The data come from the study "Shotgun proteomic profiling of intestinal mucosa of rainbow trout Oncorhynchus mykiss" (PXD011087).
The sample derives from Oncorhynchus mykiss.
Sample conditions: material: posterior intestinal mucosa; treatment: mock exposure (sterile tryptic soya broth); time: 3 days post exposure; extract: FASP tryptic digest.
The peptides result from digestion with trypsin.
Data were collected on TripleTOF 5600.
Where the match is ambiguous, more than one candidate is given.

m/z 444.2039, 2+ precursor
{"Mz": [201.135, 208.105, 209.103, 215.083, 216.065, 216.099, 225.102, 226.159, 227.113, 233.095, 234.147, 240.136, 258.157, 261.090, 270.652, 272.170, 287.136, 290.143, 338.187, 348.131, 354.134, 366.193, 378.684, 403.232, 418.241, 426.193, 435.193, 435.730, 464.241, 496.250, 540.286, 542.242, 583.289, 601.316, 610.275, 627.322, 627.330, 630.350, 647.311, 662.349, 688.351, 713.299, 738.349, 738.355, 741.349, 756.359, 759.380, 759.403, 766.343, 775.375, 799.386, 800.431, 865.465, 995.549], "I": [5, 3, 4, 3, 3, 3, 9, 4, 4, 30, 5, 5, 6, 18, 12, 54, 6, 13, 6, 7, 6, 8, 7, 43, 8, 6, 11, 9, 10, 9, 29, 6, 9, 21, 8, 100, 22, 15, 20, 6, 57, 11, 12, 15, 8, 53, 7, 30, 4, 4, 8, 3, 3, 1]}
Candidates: {"MESHIDR": 0.99}
Mods: none
Formula: C35H58N12O13S
Calculated monoisotopic mass: 886.3967 Da
Precursor error: -3.9 ppm
Bond coverage: 6 of 6
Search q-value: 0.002
Organism: Oncorhynchus mykiss
Assigned peaks: a2 = 233.095, b2 = 261.090, y4++ = 270.652, y2 = 290.143, y6++ = 378.684, y3 = 403.232, precursor-H2O++ = 435.193, y4 = 540.286, y5 = 627.322, b6 = 713.299, y6-H2O = 738.355, y6 = 756.359